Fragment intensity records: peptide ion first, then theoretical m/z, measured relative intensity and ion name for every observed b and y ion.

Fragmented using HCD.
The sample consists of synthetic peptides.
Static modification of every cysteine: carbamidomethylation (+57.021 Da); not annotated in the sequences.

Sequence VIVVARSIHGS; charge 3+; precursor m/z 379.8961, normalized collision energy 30
106.050 : 80 "y1+", 163.071 : 100 "y2+", 213.160 : 380 "b2+",
300.130 : 330 "y3+", 312.228 : 20 "b3+", 364.196 : 70 "y7++",
413.214 : 20 "y4+", 413.730 : 330 "y8++", 463.264 : 1000 "y9++",
500.246 : 30 "y5+", 519.806 : 240 "y10++", 656.347 : 50 "y6+",
727.385 : 460 "y7+", 826.453 : 480 "y8+", 925.521 : 90 "y9+"

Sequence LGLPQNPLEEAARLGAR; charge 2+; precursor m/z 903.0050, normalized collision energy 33
175.119 : 154 "y1+", 591.833 : 154 "y11++", 648.855 : 77 "y12++",
714.437 : 77 "y7+", 761.410 : 1000 "y14++", 817.952 : 154 "y15++",
846.463 : 77 "y16++", 1182.659 : 77 "y11+"

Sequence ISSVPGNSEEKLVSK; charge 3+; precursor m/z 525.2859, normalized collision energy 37
147.113 : 90 "y1+", 201.123 : 140 "b2+", 234.145 : 290 "y2+",
288.155 : 20 "b3+", 333.213 : 80 "y3+", 446.297 : 60 "y4+",
460.258 : 10 "y8++", 517.280 : 50 "y9++", 545.791 : 80 "y10++",
574.392 : 60 "y5+", 594.317 : 1000 "y11++", 643.851 : 30 "y12++",
687.367 : 20 "y13++", 703.435 : 60 "y6+", 832.477 : 40 "y7+",
919.509 : 80 "y8+", 1033.552 : 50 "y9+", 1090.574 : 130 "y10+",
1187.627 : 210 "y11+"

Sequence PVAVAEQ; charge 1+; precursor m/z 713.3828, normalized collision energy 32
147.076 : 150 "y1+", 197.128 : 330 "b2+", 268.166 : 1000 "b3+",
276.119 : 60 "y2+", 347.156 : 60 "y3+", 367.234 : 410 "b4+",
438.271 : 140 "b5+", 446.225 : 40 "y4+", 517.262 : 40 "y5+",
567.314 : 110 "b6+"

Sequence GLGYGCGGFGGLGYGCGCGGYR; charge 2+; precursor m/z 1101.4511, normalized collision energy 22
175.119 : 110 "y1+", 228.134 : 20 "b3+", 338.182 : 20 "y2+",
391.198 : 20 "b4+", 395.204 : 50 "y3+", 448.219 : 20 "b5+",
452.225 : 100 "y4+", 608.250 : 80 "b6+", 612.256 : 20 "y5+",
665.271 : 20 "b7+", 669.277 : 160 "y6+", 722.293 : 40 "b8+",
829.308 : 70 "y7+", 869.361 : 200 "b9+", 877.845 : 150 "y17++",
886.329 : 510 "y8+", 906.356 : 480 "y18++", 926.383 : 90 "b10+",
983.404 : 80 "b11+", 987.888 : 300 "y19++", 1016.398 : 1000 "y20++",
1049.393 : 140 "y9+", 1072.940 : 70 "y21++", 1096.488 : 280 "b12+",
1106.414 : 670 "y10+", 1153.510 : 80 "b13+", 1219.498 : 120 "y11+",
1276.520 : 200 "y12+", 1316.573 : 180 "b14+", 1333.541 : 450 "y13+",
1373.594 : 20 "b15+", 1480.610 : 120 "y14+", 1533.625 : 70 "b16+",
1537.631 : 100 "y15+", 1594.653 : 220 "y16+", 1750.677 : 40 "b18+",
1754.683 : 50 "y17+", 1811.705 : 120 "y18+"

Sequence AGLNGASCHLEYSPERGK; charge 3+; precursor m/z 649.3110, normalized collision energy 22
242.150 : 182 "b3+", 356.193 : 182 "b4+", 586.331 : 91 "y5+",
731.841 : 364 "y12++", 767.359 : 273 "y13++", 795.870 : 727 "y14++",
852.892 : 1000 "y15++"

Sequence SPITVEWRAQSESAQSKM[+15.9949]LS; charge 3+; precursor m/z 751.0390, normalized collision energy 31
106.050 : 34 "y1+", 185.092 : 1000 "b2+", 219.134 : 45 "y2+",
298.176 : 449 "b3+", 366.169 : 225 "y3+", 399.224 : 517 "b4+",
485.261 : 34 "b8++", 494.264 : 146 "y4+", 498.292 : 112 "b5+",
581.296 : 169 "y5+", 584.809 : 45 "b10++", 627.335 : 101 "b6+",
628.325 : 90 "b11++", 692.846 : 34 "b12++", 709.355 : 56 "y6+",
719.851 : 112 "y13++", 736.362 : 90 "b13++", 771.881 : 34 "b14++",
780.392 : 67 "y7+", 812.891 : 292 "y14++", 835.910 : 45 "b15++",
867.424 : 90 "y8+", 877.412 : 427 "y15++", 879.426 : 45 "b16++",
926.947 : 461 "y16++", 977.470 : 910 "y17++", 996.467 : 45 "y9+",
1034.012 : 259 "y18++", 1040.552 : 34 "b9+", 1073.533 : 56 "b19++",
1083.499 : 45 "y10+"

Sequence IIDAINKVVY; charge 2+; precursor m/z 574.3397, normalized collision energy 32
182.081 : 1000 "y1+", 227.175 : 710 "b2+", 281.150 : 350 "y2+",
342.202 : 680 "b3+", 368.224 : 10 "y6++", 384.734 : 90 "b7++",
413.239 : 550 "b4+", 434.269 : 10 "b8++", 508.313 : 210 "y4+",
526.324 : 450 "b5+", 622.356 : 230 "y5+", 640.366 : 150 "b6+",
735.440 : 100 "y6+", 768.461 : 270 "b7+", 806.477 : 120 "y7+",
867.530 : 910 "b8+", 921.504 : 460 "y8+", 966.598 : 220 "b9+",
1034.588 : 70 "y9+"

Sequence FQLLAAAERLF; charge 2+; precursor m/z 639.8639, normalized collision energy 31
276.134 : 1000 "b2+", 389.218 : 410 "b3+", 502.302 : 40 "b4+",
557.324 : 40 "b10++", 573.340 : 20 "b5+", 635.351 : 90 "y5+",
706.388 : 290 "y6+", 777.425 : 660 "y7+", 890.509 : 550 "y8+",
1003.594 : 720 "y9+"

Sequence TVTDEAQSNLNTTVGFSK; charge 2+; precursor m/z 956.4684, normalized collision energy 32
147.113 : 100 "y1+", 201.123 : 620 "b2+", 234.145 : 450 "y2+",
302.171 : 130 "b3+", 381.213 : 140 "y3+", 438.235 : 1000 "y4+",
537.303 : 340 "y5+", 546.241 : 120 "b5+", 617.278 : 90 "b6+",
638.351 : 300 "y6+", 739.398 : 240 "y7+", 745.336 : 40 "b7+",
832.368 : 20 "b8+", 853.441 : 330 "y8+", 966.525 : 150 "y9+",
1059.495 : 40 "b10+", 1080.568 : 180 "y10+", 1167.600 : 420 "y11+",
1295.659 : 170 "y12+", 1366.696 : 190 "y13+", 1495.739 : 50 "y14+",
1610.766 : 40 "y15+", 1711.813 : 40 "y16+"